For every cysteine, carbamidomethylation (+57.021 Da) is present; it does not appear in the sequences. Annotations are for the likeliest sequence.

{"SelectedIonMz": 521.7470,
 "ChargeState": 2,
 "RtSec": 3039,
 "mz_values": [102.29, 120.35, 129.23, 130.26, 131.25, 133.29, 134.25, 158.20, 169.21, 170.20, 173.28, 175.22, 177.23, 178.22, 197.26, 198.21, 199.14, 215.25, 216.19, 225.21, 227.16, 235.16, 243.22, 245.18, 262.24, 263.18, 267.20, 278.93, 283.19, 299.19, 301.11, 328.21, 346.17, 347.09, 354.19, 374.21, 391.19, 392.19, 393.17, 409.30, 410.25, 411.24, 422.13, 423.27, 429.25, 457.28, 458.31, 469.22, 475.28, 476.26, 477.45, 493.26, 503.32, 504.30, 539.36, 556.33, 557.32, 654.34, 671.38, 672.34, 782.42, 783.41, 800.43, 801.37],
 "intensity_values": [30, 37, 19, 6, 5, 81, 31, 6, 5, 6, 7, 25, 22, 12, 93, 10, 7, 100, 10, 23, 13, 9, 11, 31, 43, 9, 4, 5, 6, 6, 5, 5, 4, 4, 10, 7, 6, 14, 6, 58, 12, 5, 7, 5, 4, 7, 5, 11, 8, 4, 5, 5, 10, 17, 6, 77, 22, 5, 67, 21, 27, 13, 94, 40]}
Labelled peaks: 175.22 y1, 262.24 y2, 409.30 y3, 556.33 y4, 671.38 y5, 800.43 y6, 457.28 y7++, 243.22 b2, 158.20 y1-NH3, 245.18 y2-NH3, 539.36 y4-NH3, 654.34 y5-NH3, 782.42 y6-H2O, 225.21 b2-H2O, 354.19 b3-H2O, 469.22 b4-H2O, 215.25 a2, 410.25 y3 isotope, 557.32 y4 isotope, 672.34 y5 isotope, 801.37 y6 isotope
Match: EIEDFFSR (prob. 0.99)
PTMs: none
Chemical formula: C47H67N11O16
Monoisotopic mass: 1041.4767 Da
Precursor error: +2.6 ppm
Matched intensity: 55%
Cleavages seen: 7 of 7
From protein: DUF2779 domain-containing protein (Tb11.02.4660, Q384Y7)
Species: Trypanosoma brucei
Measured neutral mass: 1041.479 Da
Order taken from the database: none

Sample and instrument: Sample organism: Trypanosoma brucei. Experimental condition: strain: procyclic form 29-13; material: mitochondrial extract; extract: streptavidin pulldown of biotinylated proteins; genotype: RESC6-TurboID, RESC14 RNAi. The peptides come from proteins digested with trypsin. How were the spectra acquired? On Orbitrap Fusion Lumos, using HCD. Fragment masses are of low resolution, good to about 0.5 m/z.